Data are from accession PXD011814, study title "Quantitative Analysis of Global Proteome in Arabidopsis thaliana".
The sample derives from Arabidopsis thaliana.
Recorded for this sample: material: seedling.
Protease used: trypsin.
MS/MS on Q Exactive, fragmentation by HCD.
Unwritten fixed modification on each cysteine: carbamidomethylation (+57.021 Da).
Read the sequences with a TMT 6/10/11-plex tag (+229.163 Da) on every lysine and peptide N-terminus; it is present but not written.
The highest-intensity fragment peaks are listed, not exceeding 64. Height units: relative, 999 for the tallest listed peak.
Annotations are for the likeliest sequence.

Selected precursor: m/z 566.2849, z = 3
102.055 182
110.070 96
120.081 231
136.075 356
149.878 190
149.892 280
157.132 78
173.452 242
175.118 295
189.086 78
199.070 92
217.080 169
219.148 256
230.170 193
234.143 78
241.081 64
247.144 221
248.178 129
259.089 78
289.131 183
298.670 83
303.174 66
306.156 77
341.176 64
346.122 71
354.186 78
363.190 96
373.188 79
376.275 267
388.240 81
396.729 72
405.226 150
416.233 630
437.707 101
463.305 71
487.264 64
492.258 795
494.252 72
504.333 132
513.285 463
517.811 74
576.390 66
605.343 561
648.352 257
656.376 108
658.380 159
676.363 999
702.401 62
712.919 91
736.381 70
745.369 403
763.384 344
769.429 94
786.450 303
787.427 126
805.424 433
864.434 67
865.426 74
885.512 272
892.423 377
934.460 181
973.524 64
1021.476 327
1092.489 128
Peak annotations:
175.118: y1 +R
306.156: y2 +M
405.226: y3 +V
492.258: y4 +S
605.343: y5 +I
303.174: y5 2+
805.424: y7 +EA
934.460: y8 +E
416.233: b2 +GE
513.285: b3 +P
763.384: b5 +YS
892.423: b6 +E
1021.476: b7 +E
1092.489: b8 +A
289.131: y2-NH3
745.369: b5-H2O
388.240: a2
189.086: int(SE-CO)
199.070: int(SE-H2O)
217.080: int(SE)
346.122: int(SEE)
102.055: Imm-E
136.075: Imm-Y
230.170: whole tag
Candidates:
  GEPYSEEAISVMR	0.99
Modifications: only the fixed ones
Chemical formula: C70[13C]4H118N17[15N]O25S
Theoretical neutral mass: 1695.8341 Da
Backbone bonds with an ion: 10 of 12
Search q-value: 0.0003
Order not shown by the fragments: G1-E2, Y4-S5